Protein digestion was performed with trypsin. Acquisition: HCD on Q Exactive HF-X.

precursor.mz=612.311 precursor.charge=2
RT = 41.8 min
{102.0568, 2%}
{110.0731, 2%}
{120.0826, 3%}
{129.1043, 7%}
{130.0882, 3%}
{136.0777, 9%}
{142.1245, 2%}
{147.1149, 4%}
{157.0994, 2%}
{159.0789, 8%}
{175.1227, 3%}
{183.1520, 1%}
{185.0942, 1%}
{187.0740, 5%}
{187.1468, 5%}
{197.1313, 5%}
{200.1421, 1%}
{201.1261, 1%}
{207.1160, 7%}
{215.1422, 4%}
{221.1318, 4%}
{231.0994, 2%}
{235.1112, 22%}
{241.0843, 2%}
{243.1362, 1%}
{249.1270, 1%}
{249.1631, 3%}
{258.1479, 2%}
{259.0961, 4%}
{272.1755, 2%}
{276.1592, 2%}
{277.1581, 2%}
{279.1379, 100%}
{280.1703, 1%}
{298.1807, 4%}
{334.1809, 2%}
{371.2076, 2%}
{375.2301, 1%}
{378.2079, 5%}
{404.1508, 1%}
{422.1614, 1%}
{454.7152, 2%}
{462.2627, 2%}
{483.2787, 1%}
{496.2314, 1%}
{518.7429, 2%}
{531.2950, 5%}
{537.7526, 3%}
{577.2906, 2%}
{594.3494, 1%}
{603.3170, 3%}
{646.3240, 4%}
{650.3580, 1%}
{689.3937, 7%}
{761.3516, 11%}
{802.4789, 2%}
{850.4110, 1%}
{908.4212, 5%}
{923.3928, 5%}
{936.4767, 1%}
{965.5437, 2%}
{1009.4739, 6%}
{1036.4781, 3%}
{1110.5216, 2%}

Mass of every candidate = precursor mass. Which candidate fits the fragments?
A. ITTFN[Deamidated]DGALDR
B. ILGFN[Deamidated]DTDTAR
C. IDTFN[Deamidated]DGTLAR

A, that is, ITTFN[Deamidated]DGALDR.

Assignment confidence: very high, 99%
Fragment annotation:
y1 175.1227
y5 531.2950
y6 646.3240
y7 761.3516
y8 908.4212
y8(2+) 454.7152
y9 1009.4739
y10 1110.5216
b2 215.1422
y9-18(2+) 496.2314
b2-18 197.1313
b3-18 298.1807
a2 187.1468
immonium F 120.0826